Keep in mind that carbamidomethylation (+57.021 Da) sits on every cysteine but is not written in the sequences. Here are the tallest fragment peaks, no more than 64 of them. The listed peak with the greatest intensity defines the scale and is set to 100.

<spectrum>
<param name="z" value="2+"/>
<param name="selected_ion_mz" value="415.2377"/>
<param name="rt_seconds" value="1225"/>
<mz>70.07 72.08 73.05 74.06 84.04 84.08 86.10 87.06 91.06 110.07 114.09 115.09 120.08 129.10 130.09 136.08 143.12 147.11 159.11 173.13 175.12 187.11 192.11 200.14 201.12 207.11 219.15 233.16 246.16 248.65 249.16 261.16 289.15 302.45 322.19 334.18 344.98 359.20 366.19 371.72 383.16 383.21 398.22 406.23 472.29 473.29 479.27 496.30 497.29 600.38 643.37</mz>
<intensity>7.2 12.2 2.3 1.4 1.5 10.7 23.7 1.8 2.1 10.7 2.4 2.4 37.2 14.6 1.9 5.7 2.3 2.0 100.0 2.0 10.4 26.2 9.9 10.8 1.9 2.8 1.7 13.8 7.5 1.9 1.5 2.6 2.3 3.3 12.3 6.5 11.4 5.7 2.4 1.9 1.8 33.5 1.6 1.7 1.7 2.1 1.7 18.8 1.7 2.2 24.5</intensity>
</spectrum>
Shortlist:
* SVFLHAR (99%)
PTMs: none; Precursor error: +0.3 ppm; Backbone bonds with an ion: 6 of 6; Source protein: Complement component C8 beta chain (C8B, P07358); Organism: Homo sapiens; Order taken from the database: none
Annotation: 159.11 -> a2; 120.08 -> immonium F; 383.21 -> y3; 187.11 -> b2; 643.37 -> y5; 86.10 -> immonium L/I; 496.30 -> y4; 233.16 -> int. FL-CO; 322.19 -> y5²⁺; 72.08 -> immonium V; 110.07 -> immonium H; 175.12 -> y1; 246.16 -> y2; 334.18 -> b3; 261.16 -> int. FL; 366.19 -> y3-NH3; 248.65 -> y4²⁺; 371.72 -> y6²⁺; 398.22 -> int. FLH

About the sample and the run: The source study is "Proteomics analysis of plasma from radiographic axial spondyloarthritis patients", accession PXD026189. Species of origin: Homo sapiens. Digested with trypsin. Acquisition instrument: Q Exactive HF.